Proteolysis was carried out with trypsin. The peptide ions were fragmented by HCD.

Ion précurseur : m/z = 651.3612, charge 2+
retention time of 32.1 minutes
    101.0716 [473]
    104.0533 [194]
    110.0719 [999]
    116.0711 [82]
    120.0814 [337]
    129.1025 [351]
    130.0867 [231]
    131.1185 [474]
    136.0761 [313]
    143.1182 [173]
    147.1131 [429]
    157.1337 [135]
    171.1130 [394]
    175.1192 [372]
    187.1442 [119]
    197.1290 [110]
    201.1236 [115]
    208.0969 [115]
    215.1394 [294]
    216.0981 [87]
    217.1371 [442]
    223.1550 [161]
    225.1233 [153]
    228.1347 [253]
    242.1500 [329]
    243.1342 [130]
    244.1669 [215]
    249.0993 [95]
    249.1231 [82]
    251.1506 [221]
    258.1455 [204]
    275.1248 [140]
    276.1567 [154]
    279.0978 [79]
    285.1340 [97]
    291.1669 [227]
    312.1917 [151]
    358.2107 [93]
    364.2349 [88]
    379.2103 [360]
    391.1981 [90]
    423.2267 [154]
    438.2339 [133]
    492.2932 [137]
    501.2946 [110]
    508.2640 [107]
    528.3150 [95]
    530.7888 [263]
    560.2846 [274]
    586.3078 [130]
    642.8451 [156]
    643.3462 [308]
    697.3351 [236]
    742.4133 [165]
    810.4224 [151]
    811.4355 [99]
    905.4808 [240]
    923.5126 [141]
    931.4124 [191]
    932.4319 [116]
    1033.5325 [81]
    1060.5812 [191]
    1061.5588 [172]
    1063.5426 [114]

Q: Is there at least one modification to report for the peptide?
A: Negative.

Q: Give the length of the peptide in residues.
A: A total of 10 residues.

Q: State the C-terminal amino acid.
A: It is lysine (K).

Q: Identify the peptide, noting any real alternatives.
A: IQHLIHHFEK [99%]

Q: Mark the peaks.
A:
imm Q: 101.07
imm H: 110.07
imm F: 120.08
y_1-H2O: 129.10
y_1-NH3: 130.09
y_1: 147.11
b_2-NH3: 225.12
b_2: 242.15
y_2-H2O: 258.15
y_2: 276.16
int. HLI: 364.23
b_3: 379.21
y_3: 423.23
b_4: 492.29
int. HLIH: 501.29
y_8^2: 530.79
y_4: 560.28
y_9-NH3^2: 586.31
precursor-NH3^2: 642.85
y_5: 697.34
y_6: 810.42
y_7: 923.51
y_8: 1060.58

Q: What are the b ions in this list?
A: b2, b3 and b4.

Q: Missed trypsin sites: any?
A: Count: 0.

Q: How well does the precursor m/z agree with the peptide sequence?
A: m/z (calc) = 651.3593; error = +2.9 ppm.